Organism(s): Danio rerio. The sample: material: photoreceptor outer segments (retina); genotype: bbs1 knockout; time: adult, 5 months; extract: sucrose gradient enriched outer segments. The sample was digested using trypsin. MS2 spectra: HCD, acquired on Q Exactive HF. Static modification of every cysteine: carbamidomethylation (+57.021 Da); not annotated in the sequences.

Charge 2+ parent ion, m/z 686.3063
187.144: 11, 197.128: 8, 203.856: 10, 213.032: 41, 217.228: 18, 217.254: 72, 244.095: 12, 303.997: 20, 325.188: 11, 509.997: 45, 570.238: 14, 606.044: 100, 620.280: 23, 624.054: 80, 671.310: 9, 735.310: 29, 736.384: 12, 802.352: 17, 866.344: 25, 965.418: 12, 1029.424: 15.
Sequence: LTQYMDGSGM(ox)PR
Assignment confidence: 90%
Could also be: n/a
PTMs: oxidation on M10
Molecular formula: C56H90N16O20S2
Theoretical neutral mass: 1370.5959 Da
Precursor mass error: +1.6 ppm
Share of listed intensity explained: 30%
Backbone bonds with an ion: 4 of 11
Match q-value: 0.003
From protein: Calcium/calmodulin-dependent protein kinase type II delta 2 chain (camk2d2, Q6DGS3)
Position in protein: 510-521
Species: Danio rerio
Order not shown by the fragments: L1-Q3, G7-R12
Peaks accounted for:
187.14 → a2
197.13 → b2-H2O
325.19 → b3-H2O
570.24 → y10-H2O^2+
620.28 → y6
671.31 → y7-CH4SO
735.31 → y7
802.35 → y8-CH4SO
866.34 → y8
965.42 → y9-CH4SO
1029.42 → y9